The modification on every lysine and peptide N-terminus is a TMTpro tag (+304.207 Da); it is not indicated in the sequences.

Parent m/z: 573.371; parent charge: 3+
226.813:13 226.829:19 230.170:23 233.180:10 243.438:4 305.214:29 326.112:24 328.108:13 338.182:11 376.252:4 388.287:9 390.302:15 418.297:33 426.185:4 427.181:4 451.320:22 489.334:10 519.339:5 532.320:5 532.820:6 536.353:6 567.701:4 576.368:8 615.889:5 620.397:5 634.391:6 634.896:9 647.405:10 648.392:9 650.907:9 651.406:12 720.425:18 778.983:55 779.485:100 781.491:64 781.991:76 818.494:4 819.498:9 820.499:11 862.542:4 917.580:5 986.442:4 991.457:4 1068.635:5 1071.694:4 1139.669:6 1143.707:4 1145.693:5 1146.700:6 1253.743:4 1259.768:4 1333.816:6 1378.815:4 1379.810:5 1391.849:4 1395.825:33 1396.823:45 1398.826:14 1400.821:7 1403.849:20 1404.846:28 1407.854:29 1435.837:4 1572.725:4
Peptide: LASASTKK (0.90)
Share of listed intensity explained: 19%
From protein: Penicillin-binding protein 1A (mrcA, Q6MRC8)
Taxon: Bdellovibrio bacteriovorus
Precursor neutral mass: 1717.091 Da
Peak identities:
- 305.214: cleaved tag
- 390.302: a1
- 418.297: b1
- 451.320: y1
- 489.334: b2
- 536.353: y4(2+)
- 567.701: p-17(3+)
- 576.368: b3
- 634.391: b7(2+)
- 634.896: b7(2+) iso1
- 647.405: b4
- 650.907: y7(2+)
- 651.406: y7(2+) iso1
- 1071.694: y4

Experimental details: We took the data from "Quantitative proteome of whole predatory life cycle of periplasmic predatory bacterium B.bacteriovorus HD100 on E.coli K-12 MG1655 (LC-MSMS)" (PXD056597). Species: Bdellovibrio bacteriovorus HD100. Sample conditions: strain: HD100 and K-12 MG1655; material: cell pellet; genotype: wild type; medium: Ca/HEPES buffer. Enzyme used for proteolysis: trypsin. Instrument of acquisition: Orbitrap Fusion Lumos.